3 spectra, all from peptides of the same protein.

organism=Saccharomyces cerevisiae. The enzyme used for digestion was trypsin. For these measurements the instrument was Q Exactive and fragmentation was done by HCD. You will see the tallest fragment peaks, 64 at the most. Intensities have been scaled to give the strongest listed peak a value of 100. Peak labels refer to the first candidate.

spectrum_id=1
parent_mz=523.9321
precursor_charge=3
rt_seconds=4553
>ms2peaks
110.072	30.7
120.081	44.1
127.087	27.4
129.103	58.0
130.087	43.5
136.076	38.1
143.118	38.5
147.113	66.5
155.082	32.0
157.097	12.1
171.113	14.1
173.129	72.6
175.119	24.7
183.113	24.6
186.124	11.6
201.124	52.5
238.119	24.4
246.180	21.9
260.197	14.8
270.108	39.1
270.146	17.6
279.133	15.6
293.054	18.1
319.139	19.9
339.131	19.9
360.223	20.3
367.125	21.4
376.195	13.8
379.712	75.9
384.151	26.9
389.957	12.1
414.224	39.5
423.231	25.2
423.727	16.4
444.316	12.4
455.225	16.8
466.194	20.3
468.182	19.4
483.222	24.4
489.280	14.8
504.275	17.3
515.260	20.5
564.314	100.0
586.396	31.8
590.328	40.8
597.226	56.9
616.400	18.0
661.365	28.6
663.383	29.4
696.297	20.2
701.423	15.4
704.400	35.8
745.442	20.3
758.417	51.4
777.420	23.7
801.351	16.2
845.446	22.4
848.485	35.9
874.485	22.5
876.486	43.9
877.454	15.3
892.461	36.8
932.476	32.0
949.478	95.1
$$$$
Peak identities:
110.072,imm. H
129.103,y_1-H2O
130.087,y_1-NH3
147.113,y_1
260.197,y_2
444.316,y_4
468.182,b_4
597.226,b_5
616.400,y_6
696.297,b_6
745.442,y_7
874.485,y_8
Top hit: HSNEEVEETAAILK
Probability: 99%
Alternatives: none close

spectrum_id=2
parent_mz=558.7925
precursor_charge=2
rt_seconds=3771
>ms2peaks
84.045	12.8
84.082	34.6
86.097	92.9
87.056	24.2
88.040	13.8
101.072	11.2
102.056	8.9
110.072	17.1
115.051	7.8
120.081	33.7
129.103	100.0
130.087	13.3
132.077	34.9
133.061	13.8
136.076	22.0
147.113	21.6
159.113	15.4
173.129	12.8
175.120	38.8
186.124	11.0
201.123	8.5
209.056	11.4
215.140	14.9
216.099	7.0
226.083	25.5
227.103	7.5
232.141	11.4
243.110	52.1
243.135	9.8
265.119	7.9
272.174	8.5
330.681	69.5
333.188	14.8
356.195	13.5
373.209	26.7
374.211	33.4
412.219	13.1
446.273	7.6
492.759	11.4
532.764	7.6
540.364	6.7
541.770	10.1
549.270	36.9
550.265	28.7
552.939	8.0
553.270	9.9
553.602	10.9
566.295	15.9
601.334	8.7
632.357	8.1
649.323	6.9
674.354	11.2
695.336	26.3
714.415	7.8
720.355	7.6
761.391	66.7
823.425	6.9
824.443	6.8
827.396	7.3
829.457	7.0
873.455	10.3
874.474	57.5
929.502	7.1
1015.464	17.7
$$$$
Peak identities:
84.045,imm. Q-NH3
86.097,imm. L/I
87.056,a_1
101.072,imm. Q
175.120,y_1
226.083,b_2-NH3
232.141,y_2
243.110,b_2
333.188,y_3
356.195,b_3
446.273,y_4
492.759,y_9-H2O^2
674.354,y_6
761.391,y_7
874.474,y_8
Top hit: NQLSNNLTGR
Probability: 99%
Alternatives: none close

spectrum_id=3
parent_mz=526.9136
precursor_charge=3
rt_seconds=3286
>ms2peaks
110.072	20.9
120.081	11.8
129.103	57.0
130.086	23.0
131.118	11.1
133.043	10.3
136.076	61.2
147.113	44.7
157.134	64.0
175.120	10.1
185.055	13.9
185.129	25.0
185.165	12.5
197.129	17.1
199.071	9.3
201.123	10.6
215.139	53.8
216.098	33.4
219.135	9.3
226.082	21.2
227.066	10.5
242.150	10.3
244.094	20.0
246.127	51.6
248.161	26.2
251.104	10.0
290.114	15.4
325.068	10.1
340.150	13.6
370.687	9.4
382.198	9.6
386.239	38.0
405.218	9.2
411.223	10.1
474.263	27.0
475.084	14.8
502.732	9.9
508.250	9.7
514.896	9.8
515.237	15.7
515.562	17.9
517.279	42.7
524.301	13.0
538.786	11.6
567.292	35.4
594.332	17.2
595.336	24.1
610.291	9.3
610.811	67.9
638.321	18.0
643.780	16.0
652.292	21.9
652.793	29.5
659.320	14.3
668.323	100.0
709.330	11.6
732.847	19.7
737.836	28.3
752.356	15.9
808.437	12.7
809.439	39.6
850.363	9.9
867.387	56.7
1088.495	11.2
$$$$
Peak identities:
129.103,y_1-H2O
130.086,y_1-NH3
147.113,y_1
216.098,a_2
226.082,b_2-H2O
227.066,b_2-NH3
244.094,b_2
248.161,y_2
474.263,y_8^2
538.786,y_9^2
567.292,y_10^2
610.811,y_11^2
659.320,y_12-H2O^2
668.323,y_12^2
732.847,y_13^2
Top hit: NEDSGEVDRESITK
Probability: 99%
Alternatives: none close

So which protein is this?
Origin recognition complex subunit 4 (ORC4, P54791).

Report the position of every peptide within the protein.
HSNEEVEETAAILK (20-33), NEDSGEVDRESITK (196-209), NQLSNNLTGR (370-379).

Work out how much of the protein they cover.
7% of the sequence (38 out of 529 residues).